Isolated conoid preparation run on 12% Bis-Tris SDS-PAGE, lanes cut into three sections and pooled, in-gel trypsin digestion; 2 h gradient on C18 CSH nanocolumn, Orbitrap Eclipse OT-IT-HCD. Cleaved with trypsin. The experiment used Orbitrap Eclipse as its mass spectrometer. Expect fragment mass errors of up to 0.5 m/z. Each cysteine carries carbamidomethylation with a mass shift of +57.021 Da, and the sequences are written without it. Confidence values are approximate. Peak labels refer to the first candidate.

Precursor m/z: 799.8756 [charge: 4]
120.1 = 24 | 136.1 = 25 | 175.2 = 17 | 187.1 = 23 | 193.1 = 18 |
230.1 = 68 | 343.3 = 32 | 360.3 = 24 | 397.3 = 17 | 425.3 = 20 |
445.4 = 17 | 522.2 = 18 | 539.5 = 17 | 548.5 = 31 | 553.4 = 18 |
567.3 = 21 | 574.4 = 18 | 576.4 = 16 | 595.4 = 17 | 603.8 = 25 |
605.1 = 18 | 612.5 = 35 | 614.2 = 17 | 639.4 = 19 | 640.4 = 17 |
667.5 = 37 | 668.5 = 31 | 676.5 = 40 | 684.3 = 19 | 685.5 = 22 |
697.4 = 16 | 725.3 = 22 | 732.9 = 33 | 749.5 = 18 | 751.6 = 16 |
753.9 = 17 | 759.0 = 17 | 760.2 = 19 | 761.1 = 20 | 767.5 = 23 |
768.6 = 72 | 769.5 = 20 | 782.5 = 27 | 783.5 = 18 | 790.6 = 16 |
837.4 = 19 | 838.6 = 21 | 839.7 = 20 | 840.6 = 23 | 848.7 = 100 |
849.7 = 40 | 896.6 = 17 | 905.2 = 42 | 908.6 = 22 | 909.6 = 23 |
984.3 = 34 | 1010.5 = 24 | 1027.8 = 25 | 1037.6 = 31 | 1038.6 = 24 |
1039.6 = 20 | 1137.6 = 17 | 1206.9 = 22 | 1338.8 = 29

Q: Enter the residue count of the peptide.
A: Number of residues: 29.

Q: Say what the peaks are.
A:
ion	m/z
y(1)	175.2
y(3)	360.3
y(5)	574.4
y(7)	782.5
y(10)²⁺	548.5
y(11)²⁺	612.5
y(12)²⁺	676.5
y(13)²⁺	732.9
y(14)²⁺	768.6
y(15)²⁺	848.7
y(16)²⁺	905.2
y(18)²⁺	984.3
b(4)	425.3
b(6)	639.4
b(14)²⁺	751.6
a(2)	193.1
imm(F)	120.1
imm(Y)	136.1

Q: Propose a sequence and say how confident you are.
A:
  GYGFVDFEDAESALCALQQANQAHVDGKR (near certain)

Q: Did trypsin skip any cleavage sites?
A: missed=1; after K28.

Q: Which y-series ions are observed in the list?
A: y1, y3, y5, y7, y10, y11, y12, y13, y14, y15, y16 and y18.

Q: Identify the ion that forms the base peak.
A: Peak at m/z 848.7, assigned y(15)²⁺: the last 15 residues (CALQQANQAHVDGKR), charge 2+.